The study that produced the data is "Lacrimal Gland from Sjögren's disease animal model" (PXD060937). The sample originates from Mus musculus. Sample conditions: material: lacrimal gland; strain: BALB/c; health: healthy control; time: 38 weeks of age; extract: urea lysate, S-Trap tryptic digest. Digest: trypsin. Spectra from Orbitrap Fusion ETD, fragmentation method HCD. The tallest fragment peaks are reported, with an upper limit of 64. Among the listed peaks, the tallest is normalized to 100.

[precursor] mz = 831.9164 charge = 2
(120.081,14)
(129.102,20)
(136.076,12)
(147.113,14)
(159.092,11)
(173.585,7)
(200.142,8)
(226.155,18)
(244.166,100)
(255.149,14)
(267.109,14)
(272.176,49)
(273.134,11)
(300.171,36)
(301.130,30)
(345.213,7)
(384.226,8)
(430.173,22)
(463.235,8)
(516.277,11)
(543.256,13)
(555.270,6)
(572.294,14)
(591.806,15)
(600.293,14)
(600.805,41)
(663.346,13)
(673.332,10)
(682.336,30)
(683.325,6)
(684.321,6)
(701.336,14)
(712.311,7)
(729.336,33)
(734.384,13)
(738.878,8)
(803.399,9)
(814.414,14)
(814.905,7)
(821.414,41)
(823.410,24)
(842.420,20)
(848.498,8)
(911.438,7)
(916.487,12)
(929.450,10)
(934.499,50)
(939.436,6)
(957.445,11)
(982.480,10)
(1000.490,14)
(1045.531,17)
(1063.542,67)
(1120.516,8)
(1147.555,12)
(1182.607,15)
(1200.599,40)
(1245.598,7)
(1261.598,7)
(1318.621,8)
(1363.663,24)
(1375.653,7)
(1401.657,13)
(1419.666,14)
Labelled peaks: y1 147.113, y2 244.166, y3 345.213, y5 516.277, y6 663.346, y7 734.384, y8 821.414, y9 934.499, y10 1063.542, y11 1200.599, y11²⁺ 600.805, y12 1363.663, y12²⁺ 682.336, y13²⁺ 738.878, b2 300.171, b3 463.235, b4 600.293, b5 729.336, b6 842.420, b7 929.450, b8 1000.490, b9 1147.555, b10 1261.598, b11 1318.621, b12 1419.666, y1-H2O 129.102, y2-H2O 226.155, y4-H2O 384.226, y8-H2O 803.399, y9-H2O 916.487, y10-H2O 1045.531, y12-H2O²⁺ 673.332, b7-H2O 911.438, b8-H2O 982.480, b12-H2O 1401.657, b12-H2O²⁺ 701.336, a2 272.176, a4 572.294, precursor-NH3²⁺ 823.410, internal-HE 267.109, internal-YH-CO 273.134, internal-YH 301.130, internal-YHE 430.173, internal-LYHE 543.256, Imm-F 120.081, Imm-Y 136.076, Imm-W 159.092
Suggested sequence: WLYHELSAFNGTPK
Estimated confidence: 99%
Chemical formula: C79H111N19O21; Monoisotopic mass: 1661.8202 Da; Precursor mass error: -1.2 ppm; Explained intensity: 86%; Backbone bonds with an ion: 13 of 13; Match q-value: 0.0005; Source protein: Secretoglobin family 2B member 24 (Scgb2b24, Q7M747); Protein's organism: Mus musculus; Order not shown by the fragments: none